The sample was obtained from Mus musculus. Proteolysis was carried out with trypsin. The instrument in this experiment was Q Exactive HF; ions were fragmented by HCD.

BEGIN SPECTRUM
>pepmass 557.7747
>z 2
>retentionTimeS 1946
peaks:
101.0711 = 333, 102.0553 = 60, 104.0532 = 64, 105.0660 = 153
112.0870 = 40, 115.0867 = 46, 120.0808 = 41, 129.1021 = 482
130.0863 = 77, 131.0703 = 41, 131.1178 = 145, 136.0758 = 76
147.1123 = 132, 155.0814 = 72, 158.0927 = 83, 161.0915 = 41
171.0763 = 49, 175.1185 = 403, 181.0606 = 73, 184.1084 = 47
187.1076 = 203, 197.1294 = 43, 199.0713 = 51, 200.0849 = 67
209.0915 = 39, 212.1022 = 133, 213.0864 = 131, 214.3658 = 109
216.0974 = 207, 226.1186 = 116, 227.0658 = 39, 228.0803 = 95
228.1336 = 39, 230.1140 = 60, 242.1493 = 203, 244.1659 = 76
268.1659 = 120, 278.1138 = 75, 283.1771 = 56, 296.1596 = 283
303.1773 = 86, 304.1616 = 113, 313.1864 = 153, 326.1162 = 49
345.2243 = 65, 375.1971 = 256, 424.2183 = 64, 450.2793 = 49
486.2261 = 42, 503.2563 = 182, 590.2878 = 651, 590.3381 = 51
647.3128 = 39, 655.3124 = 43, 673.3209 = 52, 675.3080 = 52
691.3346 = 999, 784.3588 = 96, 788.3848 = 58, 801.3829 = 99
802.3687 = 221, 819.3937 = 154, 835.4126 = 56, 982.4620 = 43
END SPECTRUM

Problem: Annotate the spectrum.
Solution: 691.33 is y6, 590.29 is y5, 175.12 is y1, 101.07 is immonium Q, 296.16 is b3, 375.20 is y3, 802.37 is y7-NH3, 216.10 is SQ internal, 242.15 is LQ internal, 503.26 is y4, 819.39 is y7, 313.19 is ALQ internal, 212.10 is QT-H2O internal, 268.17 is a3, 304.16 is y2, 801.38 is y7-H2O, 158.09 is y1-NH3, 155.08 is a2, 424.22 is b4, 102.06 is immonium E, 230.11 is QT internal, 673.32 is y6-H2O, 486.23 is y4-NH3, 112.09 is immonium R-NH3

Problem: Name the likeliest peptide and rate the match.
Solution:
1) [-17.0265]-QALQTSQAER [near certain, 99%]

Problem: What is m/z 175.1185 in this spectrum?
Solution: What appears at m/z 175.1185 is y1, namely the last residue (R), charge 1+.

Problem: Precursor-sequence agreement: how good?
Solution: By calculation the m/z is 557.7780, which means an error of -5.9 ppm.